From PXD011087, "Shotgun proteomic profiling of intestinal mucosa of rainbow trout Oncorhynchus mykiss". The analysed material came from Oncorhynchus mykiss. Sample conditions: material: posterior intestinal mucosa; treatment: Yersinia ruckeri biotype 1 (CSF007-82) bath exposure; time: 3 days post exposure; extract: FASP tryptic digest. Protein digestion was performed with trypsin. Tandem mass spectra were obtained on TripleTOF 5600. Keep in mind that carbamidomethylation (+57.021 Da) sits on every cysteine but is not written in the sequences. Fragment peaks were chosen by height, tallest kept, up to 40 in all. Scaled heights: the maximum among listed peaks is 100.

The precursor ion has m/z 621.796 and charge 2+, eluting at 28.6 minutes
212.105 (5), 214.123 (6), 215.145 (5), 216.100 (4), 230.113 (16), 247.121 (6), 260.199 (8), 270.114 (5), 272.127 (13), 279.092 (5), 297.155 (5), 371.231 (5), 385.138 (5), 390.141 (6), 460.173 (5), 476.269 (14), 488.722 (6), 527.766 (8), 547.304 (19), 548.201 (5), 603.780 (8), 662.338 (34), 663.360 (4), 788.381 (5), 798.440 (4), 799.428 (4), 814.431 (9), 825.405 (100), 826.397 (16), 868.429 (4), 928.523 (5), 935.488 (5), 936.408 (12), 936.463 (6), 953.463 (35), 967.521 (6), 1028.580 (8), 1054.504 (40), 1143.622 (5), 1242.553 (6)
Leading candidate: STTQYDASEIK
Posterior probability: 0.99
Other candidates: none
Molecular formula: C52H83N13O22
Calculated mass: 1241.5776 Da
Explained intensity: 64%
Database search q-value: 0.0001
Observed mass: 1241.577 Da
Order taken from the database: S1-T2, S8-E9, I10-K11
Explained peaks: y2 260.199, y4 476.269, y5 547.304, y6 662.338, y7 825.405, y8 953.463, y9 1054.504, y9 2+ 527.766, y3-H2O 371.231, b3-H2O 272.127, int TQ-H2O 212.105, int TQ 230.113